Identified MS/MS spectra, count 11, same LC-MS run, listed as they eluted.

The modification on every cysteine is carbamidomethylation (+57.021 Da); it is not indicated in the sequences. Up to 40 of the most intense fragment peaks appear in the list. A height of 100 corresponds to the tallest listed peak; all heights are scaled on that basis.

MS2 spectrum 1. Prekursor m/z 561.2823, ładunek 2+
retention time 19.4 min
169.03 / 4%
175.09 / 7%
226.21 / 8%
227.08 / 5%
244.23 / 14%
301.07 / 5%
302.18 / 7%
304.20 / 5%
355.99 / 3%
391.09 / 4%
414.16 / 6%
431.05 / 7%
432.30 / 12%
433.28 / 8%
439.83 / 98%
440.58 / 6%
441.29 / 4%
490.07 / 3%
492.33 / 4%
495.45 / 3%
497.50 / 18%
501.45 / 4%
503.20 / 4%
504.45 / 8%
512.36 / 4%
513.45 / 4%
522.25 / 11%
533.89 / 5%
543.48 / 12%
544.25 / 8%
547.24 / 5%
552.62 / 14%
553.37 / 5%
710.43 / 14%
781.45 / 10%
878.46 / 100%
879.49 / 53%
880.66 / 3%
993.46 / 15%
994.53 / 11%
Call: KDPAYDKER
Probability: 99%
Alternative assignments: nothing close
Cleavages seen: 7 of 8; Order not fixed by the main ion series: Y5-D6
Fragment assignments: 175.09 -> y1; 226.21 -> b2-H2O; 244.23 -> b2; 304.20 -> y2; 432.30 -> y3; 439.83 -> y7++; 497.50 -> y8++; 552.62 -> precursor-H2O++; 710.43 -> y5; 781.45 -> y6; 878.46 -> y7; 879.49 -> y7 iso1; 993.46 -> y8; 994.53 -> y8 iso1

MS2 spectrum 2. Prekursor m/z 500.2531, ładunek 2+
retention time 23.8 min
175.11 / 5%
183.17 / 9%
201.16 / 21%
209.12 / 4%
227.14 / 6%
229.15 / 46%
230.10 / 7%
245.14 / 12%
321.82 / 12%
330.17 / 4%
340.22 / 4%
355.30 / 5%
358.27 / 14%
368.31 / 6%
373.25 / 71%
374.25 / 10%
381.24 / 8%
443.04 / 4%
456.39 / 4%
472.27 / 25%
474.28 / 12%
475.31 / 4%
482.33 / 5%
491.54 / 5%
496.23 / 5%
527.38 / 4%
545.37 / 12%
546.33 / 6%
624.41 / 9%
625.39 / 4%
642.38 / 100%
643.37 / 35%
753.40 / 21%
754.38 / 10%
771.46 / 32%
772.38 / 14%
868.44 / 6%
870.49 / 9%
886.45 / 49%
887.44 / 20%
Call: LDEPATPEK
Probability: 99%
Alternative assignments: nothing close
Cleavages seen: 6 of 8; Order not fixed by the main ion series: P7-K9
Fragment assignments: 201.16 -> a2; 229.15 -> b2; 321.82 -> y6++; 330.17 -> a3; 340.22 -> b3-H2O; 355.30 -> y3-H2O; 358.27 -> b3; 373.25 -> y3; 374.25 -> y3 iso1; 456.39 -> y4-H2O; 474.28 -> y4; 475.31 -> y4 iso1; 527.38 -> y5-H2O; 545.37 -> y5; 546.33 -> y5 iso1; 624.41 -> y6-H2O; 642.38 -> y6; 643.37 -> y6 iso1; 753.40 -> y7-H2O; 771.46 -> y7; 772.38 -> y7 iso1; 868.44 -> y8-H2O; 886.45 -> y8; 887.44 -> y8 iso1

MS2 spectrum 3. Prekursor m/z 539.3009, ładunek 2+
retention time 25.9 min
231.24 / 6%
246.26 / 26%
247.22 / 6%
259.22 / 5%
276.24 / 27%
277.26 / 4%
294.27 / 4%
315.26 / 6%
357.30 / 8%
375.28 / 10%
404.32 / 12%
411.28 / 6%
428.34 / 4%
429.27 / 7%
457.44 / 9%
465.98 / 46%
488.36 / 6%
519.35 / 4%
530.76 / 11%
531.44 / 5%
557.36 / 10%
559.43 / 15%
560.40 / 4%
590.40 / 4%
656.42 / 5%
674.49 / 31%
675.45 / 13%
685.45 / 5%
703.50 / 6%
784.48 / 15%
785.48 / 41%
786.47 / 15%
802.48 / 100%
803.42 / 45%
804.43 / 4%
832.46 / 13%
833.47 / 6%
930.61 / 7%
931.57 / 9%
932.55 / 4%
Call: FKQDAIEVK
Probability: 99%
Alternative assignments: nothing close
Cleavages seen: 8 of 8; Order not fixed by the main ion series: none
Fragment assignments: 246.26 -> y2; 259.22 -> b2-NH3; 276.24 -> b2; 357.30 -> y3-H2O; 375.28 -> y3; 404.32 -> b3; 465.98 -> y8++; 488.36 -> y4; 519.35 -> b4; 559.43 -> y5; 560.40 -> y5 iso1; 590.40 -> b5; 656.42 -> y6-H2O; 674.49 -> y6; 675.45 -> y6 iso1; 685.45 -> b6-H2O; 703.50 -> b6; 784.48 -> y7-H2O; 785.48 -> y7-NH3; 786.47 -> y7-NH3 iso1; 802.48 -> y7; 803.42 -> y7 iso1; 832.46 -> b7; 833.47 -> b7 iso1; 930.61 -> y8; 931.57 -> b8; 932.55 -> b8 iso1

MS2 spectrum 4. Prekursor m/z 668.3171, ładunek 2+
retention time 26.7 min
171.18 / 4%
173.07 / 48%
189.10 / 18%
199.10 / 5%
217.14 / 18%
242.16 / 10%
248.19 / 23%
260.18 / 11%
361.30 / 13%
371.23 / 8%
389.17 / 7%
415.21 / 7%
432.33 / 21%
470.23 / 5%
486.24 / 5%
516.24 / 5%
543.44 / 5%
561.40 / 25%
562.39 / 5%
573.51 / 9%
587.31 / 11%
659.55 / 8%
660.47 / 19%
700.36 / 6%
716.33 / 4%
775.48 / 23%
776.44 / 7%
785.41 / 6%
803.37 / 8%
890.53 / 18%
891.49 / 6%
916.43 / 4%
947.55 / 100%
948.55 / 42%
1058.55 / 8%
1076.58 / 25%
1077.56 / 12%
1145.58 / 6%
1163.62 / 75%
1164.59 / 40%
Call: TASEGDDVEAITK
Probability: 99%
Alternative assignments: nothing close
Cleavages seen: 10 of 12; Order not fixed by the main ion series: T1-A2, T12-K13
Fragment assignments: 173.07 -> b2; 242.16 -> b3-H2O; 248.19 -> y2; 260.18 -> b3; 361.30 -> y3; 371.23 -> b4-H2O; 389.17 -> b4; 432.33 -> y4; 561.40 -> y5; 562.39 -> y5 iso1; 573.51 -> y11-H2O++; 659.55 -> precursor-H2O++; 660.47 -> y6; 775.48 -> y7; 776.44 -> y7 iso1; 890.53 -> y8; 891.49 -> y8 iso1; 947.55 -> y9; 948.55 -> y9 iso1; 1058.55 -> y10-H2O; 1076.58 -> y10; 1077.56 -> y10 iso1; 1145.58 -> y11-H2O; 1163.62 -> y11; 1164.59 -> y11 iso1

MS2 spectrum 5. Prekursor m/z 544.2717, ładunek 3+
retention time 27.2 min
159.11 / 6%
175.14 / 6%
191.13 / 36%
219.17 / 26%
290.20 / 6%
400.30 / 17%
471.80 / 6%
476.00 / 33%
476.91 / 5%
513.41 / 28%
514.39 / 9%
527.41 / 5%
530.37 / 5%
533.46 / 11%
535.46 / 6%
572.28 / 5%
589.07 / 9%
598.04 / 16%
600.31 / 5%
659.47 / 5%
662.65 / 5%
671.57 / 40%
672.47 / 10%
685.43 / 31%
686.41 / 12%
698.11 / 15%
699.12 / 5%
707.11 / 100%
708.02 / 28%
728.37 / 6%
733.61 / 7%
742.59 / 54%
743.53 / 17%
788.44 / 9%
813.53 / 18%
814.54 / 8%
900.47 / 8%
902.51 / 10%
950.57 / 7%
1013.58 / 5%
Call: FAAFEDHKGDIPQR
Probability: 99%
Alternative assignments: nothing close
Cleavages seen: 11 of 13; Order not fixed by the main ion series: G9-D10, P12-Q13
Fragment assignments: 175.14 -> y1; 191.13 -> a2; 219.17 -> b2; 290.20 -> b3; 400.30 -> y3; 471.80 -> y12+++; 476.00 -> y8++; 513.41 -> y4; 514.39 -> y4 iso1; 533.46 -> y9++; 589.07 -> y10-H2O++; 598.04 -> y10++; 671.57 -> y11++; 685.43 -> y6; 686.41 -> y6 iso1; 698.11 -> y12-H2O++; 707.11 -> y12++; 733.61 -> y13-H2O++; 742.59 -> y13++; 813.53 -> y7; 814.54 -> y7 iso1; 950.57 -> y8

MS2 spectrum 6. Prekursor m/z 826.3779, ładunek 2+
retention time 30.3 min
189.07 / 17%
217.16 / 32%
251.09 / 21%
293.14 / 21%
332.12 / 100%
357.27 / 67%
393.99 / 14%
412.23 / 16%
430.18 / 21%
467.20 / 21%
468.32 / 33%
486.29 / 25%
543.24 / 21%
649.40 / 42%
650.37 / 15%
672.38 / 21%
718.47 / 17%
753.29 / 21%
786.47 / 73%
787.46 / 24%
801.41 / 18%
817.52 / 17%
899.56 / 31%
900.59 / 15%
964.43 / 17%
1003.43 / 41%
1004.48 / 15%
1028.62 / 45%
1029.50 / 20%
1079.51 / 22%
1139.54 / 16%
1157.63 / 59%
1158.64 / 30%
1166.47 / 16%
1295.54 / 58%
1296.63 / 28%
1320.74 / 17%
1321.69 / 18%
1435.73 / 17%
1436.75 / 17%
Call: TDDYEELHYEPIK
Probability: 99%
Alternative assignments: nothing close
Cleavages seen: 9 of 12; Order not fixed by the main ion series: T1-D2, P11-K13
Fragment assignments: 189.07 -> a2; 217.16 -> b2; 332.12 -> b3; 357.27 -> y3; 393.99 -> y6++; 467.20 -> a4; 468.32 -> y4-H2O; 486.29 -> y4; 649.40 -> y5; 650.37 -> y5 iso1; 718.47 -> y11++; 753.29 -> b6; 786.47 -> y6; 787.46 -> y6 iso1; 817.52 -> precursor-H2O++; 899.56 -> y7; 900.59 -> y7 iso1; 1003.43 -> b8; 1004.48 -> b8 iso1; 1028.62 -> y8; 1029.50 -> y8 iso1; 1139.54 -> y9-H2O; 1157.63 -> y9; 1158.64 -> y9 iso1; 1166.47 -> b9; 1295.54 -> b10; 1296.63 -> b10 iso1; 1320.74 -> y10; 1435.73 -> y11; 1436.75 -> y11 iso1

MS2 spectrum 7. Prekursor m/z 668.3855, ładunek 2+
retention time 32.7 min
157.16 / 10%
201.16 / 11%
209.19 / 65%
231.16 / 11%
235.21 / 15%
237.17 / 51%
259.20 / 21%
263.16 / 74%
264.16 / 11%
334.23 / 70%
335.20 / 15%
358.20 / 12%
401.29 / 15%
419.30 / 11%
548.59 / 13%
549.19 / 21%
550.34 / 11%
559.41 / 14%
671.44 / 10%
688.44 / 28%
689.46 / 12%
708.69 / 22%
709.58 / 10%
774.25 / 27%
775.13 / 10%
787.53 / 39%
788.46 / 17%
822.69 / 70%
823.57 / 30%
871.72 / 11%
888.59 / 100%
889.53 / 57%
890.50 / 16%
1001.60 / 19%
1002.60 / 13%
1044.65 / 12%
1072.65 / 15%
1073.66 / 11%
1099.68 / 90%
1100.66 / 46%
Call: HVPQSAIETLIK
Probability: 90%
Alternative assignments: nothing close
Cleavages seen: 3 of 11; Order not fixed by the main ion series: H1-V2, Q4-S5, A6-K12
Fragment assignments: 209.19 -> a2; 237.17 -> b2; 334.23 -> b3; 549.19 -> b5; 787.53 -> y7; 788.46 -> y7 iso1; 1002.60 -> y9; 1099.68 -> y10; 1100.66 -> y10 iso1

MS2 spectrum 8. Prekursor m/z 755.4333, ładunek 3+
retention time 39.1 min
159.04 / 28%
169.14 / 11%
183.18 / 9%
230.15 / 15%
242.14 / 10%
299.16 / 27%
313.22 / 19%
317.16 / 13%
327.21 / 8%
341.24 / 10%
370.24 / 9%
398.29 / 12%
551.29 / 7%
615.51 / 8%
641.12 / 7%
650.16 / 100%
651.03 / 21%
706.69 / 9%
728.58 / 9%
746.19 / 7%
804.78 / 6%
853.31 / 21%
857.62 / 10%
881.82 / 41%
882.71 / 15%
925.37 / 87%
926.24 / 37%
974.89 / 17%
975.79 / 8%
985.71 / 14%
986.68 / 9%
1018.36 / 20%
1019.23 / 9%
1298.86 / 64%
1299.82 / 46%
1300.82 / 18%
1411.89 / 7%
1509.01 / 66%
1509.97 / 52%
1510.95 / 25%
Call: TGASVSGPVPLPTDKEIITILR
Probability: 99%
Alternative assignments: nothing close
Cleavages seen: 14 of 21; Order not fixed by the main ion series: T1-G2, G7-P8, P12-T13, I18-R22
Fragment assignments: 159.04 -> b2; 230.15 -> b3; 299.16 -> b4-H2O; 317.16 -> b4; 398.29 -> b5-H2O; 551.29 -> y9++; 615.51 -> y5; 641.12 -> y11-H2O++; 650.16 -> y11++; 706.69 -> y12++; 728.58 -> y6; 746.19 -> y13-H2O++; 804.78 -> y14++; 853.31 -> y15++ or b10; 857.62 -> y7; 881.82 -> y16++; 925.37 -> y17++; 974.89 -> y18++; 985.71 -> y8; 986.68 -> y8 iso1; 1018.36 -> y19++; 1298.86 -> y11; 1299.82 -> y11 iso1; 1411.89 -> y12; 1509.01 -> y13; 1509.97 -> y13 iso1

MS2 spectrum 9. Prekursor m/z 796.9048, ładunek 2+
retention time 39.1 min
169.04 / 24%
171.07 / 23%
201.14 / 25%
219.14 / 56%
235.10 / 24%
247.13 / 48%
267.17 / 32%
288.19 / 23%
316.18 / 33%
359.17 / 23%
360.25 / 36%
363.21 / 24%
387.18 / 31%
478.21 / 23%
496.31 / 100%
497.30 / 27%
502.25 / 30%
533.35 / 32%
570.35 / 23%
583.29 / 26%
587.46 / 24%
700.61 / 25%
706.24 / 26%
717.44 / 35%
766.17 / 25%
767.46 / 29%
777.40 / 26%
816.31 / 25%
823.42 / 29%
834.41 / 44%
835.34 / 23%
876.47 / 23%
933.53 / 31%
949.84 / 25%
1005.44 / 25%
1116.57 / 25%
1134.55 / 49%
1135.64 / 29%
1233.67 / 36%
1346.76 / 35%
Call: FVLVEEVEDGLTDK
Probability: 99%
Alternative assignments: nothing close
Cleavages seen: 8 of 13; Order not fixed by the main ion series: F1-V2, E8-D9, G10-L11, T12-K14
Fragment assignments: 219.14 -> a2; 247.13 -> b2; 360.25 -> b3; 363.21 -> y3; 533.35 -> y5; 570.35 -> b5-H2O; 717.44 -> b6; 777.40 -> y7; 876.47 -> y8; 1005.44 -> y9; 1116.57 -> y10-H2O; 1134.55 -> y10; 1135.64 -> y10 iso1; 1233.67 -> y11; 1346.76 -> y12

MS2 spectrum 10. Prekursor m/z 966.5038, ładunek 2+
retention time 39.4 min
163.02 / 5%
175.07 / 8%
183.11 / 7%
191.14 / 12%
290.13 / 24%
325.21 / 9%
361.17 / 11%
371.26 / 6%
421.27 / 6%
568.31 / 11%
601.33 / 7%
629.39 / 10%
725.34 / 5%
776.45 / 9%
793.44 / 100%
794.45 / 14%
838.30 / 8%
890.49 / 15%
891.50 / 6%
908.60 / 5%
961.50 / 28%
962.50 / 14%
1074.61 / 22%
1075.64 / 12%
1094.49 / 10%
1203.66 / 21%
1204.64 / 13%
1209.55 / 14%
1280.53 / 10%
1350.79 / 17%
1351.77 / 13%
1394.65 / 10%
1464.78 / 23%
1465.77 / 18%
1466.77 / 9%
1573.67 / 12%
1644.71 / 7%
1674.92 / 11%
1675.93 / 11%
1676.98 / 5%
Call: GVTPINFEIANFGSNPVR
Probability: 99%
Alternative assignments: nothing close
Cleavages seen: 11 of 17; Order not fixed by the main ion series: G1-T3, P4-I5, G13-N15, P16-V17
Fragment assignments: 175.07 -> y1; 371.26 -> y3; 629.39 -> y6; 776.45 -> y7; 838.30 -> y15++; 890.49 -> y8; 891.50 -> y8 iso1; 961.50 -> y9; 962.50 -> y9 iso1; 1074.61 -> y10; 1075.64 -> y10 iso1; 1203.66 -> y11; 1204.64 -> y11 iso1; 1350.79 -> y12; 1351.77 -> y12 iso1; 1464.78 -> y13; 1465.77 -> y13 iso1; 1674.92 -> y15; 1675.93 -> y15 iso1

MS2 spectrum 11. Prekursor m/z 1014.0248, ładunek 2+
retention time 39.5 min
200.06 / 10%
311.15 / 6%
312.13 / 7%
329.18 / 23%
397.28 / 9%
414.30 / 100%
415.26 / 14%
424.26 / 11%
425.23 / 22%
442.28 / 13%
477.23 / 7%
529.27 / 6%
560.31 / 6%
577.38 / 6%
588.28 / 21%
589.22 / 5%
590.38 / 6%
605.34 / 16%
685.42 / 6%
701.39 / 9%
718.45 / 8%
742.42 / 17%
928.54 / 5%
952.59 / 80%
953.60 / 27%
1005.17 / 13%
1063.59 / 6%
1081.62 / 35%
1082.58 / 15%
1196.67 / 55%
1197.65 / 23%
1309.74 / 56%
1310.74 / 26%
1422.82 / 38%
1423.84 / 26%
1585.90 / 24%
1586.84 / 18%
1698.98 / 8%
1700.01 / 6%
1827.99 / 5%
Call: QAELYLLDEPIGGVDPAAR
Probability: 99%
Alternative assignments: nothing close
Cleavages seen: 12 of 18; Order not fixed by the main ion series: Q1-A2, P10-I11, G13-V14, P16-R19
Fragment assignments: 200.06 -> b2; 311.15 -> b3-H2O; 312.13 -> b3-NH3; 329.18 -> b3; 397.28 -> y4-NH3; 414.30 -> y4; 415.26 -> y4 iso1; 424.26 -> b4-H2O; 425.23 -> b4-NH3; 442.28 -> b4; 477.23 -> y10++; 529.27 -> y5; 577.38 -> a5; 588.28 -> b5-NH3; 589.22 -> b5-NH3 iso1; 605.34 -> b5; 685.42 -> y7; 701.39 -> b6-NH3; 718.45 -> b6; 742.42 -> y8; 928.54 -> b8-H2O; 952.59 -> y10; 953.60 -> y10 iso1; 1005.17 -> precursor-H2O++; 1063.59 -> y11-H2O; 1081.62 -> y11; 1082.58 -> y11 iso1; 1196.67 -> y12; 1197.65 -> y12 iso1; 1309.74 -> y13; 1310.74 -> y13 iso1; 1422.82 -> y14; 1423.84 -> y14 iso1; 1585.90 -> y15; 1586.84 -> y15 iso1; 1698.98 -> y16; 1700.01 -> y16 iso1; 1827.99 -> y17

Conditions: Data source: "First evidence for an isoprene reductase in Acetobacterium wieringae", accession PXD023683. Sample conditions: organism: enrichment culture (Acetobacterium wieringae and Comamonas sp.); material: cells; medium: H2/bicarbonate minimal medium; treatment: isoprene; time: 10 days. Cleavage enzyme: trypsin. Setup: Orbitrap Fusion Lumos, HCD. Fragment tolerance: 0.5 m/z.